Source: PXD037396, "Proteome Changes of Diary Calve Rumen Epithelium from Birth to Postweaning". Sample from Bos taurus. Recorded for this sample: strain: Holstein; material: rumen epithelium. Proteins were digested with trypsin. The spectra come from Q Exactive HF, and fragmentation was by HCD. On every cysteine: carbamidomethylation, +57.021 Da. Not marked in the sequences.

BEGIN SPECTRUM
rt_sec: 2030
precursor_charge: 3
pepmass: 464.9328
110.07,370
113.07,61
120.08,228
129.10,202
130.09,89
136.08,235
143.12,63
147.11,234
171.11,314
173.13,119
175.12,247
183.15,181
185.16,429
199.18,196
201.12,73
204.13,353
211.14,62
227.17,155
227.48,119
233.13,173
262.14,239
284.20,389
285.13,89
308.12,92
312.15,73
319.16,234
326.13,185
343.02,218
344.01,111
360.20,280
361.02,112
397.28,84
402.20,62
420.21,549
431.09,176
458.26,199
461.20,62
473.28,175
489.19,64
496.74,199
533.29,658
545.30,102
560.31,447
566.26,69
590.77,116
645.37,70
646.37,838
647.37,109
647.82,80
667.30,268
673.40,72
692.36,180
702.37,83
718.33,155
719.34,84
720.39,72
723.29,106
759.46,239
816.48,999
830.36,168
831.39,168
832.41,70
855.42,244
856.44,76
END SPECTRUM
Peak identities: 136.08: Imm-Y; 175.12: y1; 360.20: y3; 473.28: y4; 560.31: y5; 673.40: y6; 702.37: b6-H2O; 720.39: b6
Likeliest peptide: IKVDYTLSIANR 90%
Mods: none
Formula: C62H105N17O19
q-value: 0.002
Protein match: Serpin family B member 12 (SERPINB12, E1BDF5)
Measured neutral mass: 1391.777 Da